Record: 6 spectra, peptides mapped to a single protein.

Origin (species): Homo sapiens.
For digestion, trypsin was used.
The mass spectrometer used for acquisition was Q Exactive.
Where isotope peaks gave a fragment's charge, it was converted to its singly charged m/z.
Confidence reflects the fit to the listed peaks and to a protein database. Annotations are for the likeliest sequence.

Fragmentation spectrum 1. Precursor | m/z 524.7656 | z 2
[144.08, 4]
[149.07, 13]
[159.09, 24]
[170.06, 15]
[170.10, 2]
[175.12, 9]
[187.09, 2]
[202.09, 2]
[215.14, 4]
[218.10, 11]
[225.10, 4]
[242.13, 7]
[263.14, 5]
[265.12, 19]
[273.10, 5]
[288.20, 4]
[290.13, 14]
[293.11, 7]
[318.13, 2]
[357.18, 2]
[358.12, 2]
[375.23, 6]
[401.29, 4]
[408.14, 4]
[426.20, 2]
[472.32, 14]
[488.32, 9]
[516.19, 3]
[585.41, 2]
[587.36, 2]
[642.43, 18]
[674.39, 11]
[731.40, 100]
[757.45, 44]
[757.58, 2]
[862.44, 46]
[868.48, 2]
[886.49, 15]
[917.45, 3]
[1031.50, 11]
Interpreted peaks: 175.12 is y1+, 288.20 is y2+, 375.23 is y3+, 488.32 is y4+, 674.39 is y6+, 731.40 is y7+, 862.44 is y8+, 318.13 is b2+, 290.13 is a2+, 357.18 is int. GGEI, 159.09 is immonium W
Best hit: WMGGEISLR
Assignment confidence: 99%

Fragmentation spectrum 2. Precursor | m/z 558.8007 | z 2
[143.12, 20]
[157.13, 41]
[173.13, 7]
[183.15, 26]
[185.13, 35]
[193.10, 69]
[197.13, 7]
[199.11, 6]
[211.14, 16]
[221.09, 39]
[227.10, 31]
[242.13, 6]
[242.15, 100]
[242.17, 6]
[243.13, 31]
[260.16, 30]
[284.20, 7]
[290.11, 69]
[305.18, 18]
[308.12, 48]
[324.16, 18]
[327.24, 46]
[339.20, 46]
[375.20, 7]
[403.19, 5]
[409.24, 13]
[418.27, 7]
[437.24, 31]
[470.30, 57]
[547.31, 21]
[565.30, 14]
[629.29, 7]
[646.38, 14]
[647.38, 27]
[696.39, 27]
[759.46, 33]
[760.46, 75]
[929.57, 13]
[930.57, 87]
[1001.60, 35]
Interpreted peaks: 260.16 is y2+, 470.30 is y4+, 696.39 is y6+, 221.09 is b2+, 308.12 is b3+, 242.15 is y2-H2O+, 243.13 is y2-NH3+, 290.11 is b3-H2O+, 403.19 is b4-H2O+, 629.29 is b6-H2O+, 193.10 is a2+, 324.16 is int. PEP, 339.20 is int. PIQ, 437.24 is int. LPEP, 565.30 is int. PEPIQ
Best hit: GYSLPEPIQL
Assignment confidence: 99%

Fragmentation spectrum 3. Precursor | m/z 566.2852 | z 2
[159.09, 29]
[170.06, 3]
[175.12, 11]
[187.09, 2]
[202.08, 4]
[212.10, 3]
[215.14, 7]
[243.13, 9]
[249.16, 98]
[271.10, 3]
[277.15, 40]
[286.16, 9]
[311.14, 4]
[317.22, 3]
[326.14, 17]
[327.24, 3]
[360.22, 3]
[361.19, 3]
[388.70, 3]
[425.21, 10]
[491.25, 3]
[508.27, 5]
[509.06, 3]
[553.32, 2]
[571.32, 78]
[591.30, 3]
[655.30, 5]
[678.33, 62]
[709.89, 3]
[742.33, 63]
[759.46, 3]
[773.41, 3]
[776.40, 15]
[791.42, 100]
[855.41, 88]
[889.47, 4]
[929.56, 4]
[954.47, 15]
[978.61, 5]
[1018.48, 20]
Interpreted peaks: 175.12 is y1+, 361.19 is y2+, 508.27 is y3+, 655.30 is y4+, 742.33 is y5+, 855.41 is y6+, 1018.48 is y7+, 277.15 is b2+, 491.25 is y3-NH3+, 591.30 is y4-CH4SO+, 678.33 is y5-CH4SO+, 791.42 is y6-CH4SO+, 954.47 is y7-CH4SO+, 249.16 is a2+, 159.09 is immonium W
Best hit: LYLSM[+15.9949]FWR
Assignment confidence: 99%

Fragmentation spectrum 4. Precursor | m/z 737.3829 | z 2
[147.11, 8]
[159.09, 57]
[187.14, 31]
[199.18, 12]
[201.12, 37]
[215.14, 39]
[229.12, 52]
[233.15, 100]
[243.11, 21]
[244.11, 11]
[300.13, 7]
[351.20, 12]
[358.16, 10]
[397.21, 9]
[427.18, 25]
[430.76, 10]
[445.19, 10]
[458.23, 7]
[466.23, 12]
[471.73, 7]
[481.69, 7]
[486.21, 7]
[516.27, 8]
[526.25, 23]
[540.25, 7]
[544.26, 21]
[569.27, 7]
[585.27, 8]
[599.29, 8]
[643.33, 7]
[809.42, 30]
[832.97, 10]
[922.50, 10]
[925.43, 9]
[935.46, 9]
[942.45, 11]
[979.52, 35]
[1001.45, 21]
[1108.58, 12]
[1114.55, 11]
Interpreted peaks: 233.15 is y2+, 229.12 is b2+, 358.16 is b3+, 445.19 is b4+, 544.26 is b5+, 643.33 is b6+, 942.45 is b9+, 215.14 is y2-H2O+, 427.18 is b4-H2O+, 526.25 is b5-H2O+, 925.43 is b9-NH3+, 201.12 is a2+, 516.27 is a5+, 243.11 is int. NQ, 244.11 is int. GW, 300.13 is int. NQG, 486.21 is int. NQGW, 159.09 is immonium W
Best hit: VEESVVNQGWITL
Assignment confidence: 99%

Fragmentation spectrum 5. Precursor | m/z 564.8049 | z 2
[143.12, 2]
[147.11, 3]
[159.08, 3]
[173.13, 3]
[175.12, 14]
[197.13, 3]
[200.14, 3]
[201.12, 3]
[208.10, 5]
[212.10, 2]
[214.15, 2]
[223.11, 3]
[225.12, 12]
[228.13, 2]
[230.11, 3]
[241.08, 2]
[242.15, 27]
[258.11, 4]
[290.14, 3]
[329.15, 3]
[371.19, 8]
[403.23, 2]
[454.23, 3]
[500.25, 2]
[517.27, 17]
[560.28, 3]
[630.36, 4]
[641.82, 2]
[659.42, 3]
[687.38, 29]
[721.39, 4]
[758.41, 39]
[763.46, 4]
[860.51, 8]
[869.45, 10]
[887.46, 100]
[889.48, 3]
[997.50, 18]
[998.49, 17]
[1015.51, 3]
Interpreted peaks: 175.12 is y1+, 290.14 is y2+, 403.23 is y3+, 517.27 is y4+, 630.36 is y5+, 687.38 is y6+, 758.41 is y7+, 887.46 is y8+, 1015.51 is y9+, 242.15 is b2+, 371.19 is b3+, 500.25 is y4-NH3+, 869.45 is y8-H2O+, 997.50 is y9-H2O+, 998.49 is y9-NH3+, 225.12 is b2-NH3+, 214.15 is a2+, 200.14 is int. IN-CO, 228.13 is int. IN, 230.11 is int. QE-CO, 258.11 is int. QE, 329.15 is int. QEA
Best hit: LQEAGINLDR
Assignment confidence: 99%

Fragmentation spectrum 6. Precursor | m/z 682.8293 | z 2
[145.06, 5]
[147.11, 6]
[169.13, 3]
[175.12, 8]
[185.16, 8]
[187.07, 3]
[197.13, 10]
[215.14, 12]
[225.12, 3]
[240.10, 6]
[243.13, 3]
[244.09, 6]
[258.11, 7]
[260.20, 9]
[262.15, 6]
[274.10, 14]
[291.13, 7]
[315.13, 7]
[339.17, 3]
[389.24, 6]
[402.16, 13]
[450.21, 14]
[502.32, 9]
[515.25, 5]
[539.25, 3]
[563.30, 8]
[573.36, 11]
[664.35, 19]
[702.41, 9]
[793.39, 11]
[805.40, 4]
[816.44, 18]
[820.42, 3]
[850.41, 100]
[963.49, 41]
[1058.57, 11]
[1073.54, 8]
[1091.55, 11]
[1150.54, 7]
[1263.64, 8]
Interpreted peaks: 175.12 is y1+, 262.15 is y2+, 450.21 is y4+, 563.30 is y5+, 664.35 is y6+, 793.39 is y7+, 850.41 is y8+, 963.49 is y9+, 1091.55 is y10+, 145.06 is b2+, 274.10 is b3+, 402.16 is b4+, 515.25 is b5+, 1073.54 is y10-H2O+, 187.07 is int. GE, 197.13 is int. TL-H2O, 215.14 is int. TL, 240.10 is int. EQ-H2O, 258.11 is int. EQ, 315.13 is int. GEQ
Best hit: SGEQLGETLGMSR
Assignment confidence: 99%

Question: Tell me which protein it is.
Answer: Bifunctional ligase/repressor BirA (birA, P06709, Escherichia coli).

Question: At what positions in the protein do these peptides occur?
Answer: SGEQLGETLGMSR (21-33), GYSLPEPIQL (57-66), LYLSMFWR (131-138), VEESVVNQGWITL (214-226), LQEAGINLDR (226-235), WMGGEISLR (309-317).

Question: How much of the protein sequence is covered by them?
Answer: Coverage: 62 of 321 residues, 19%.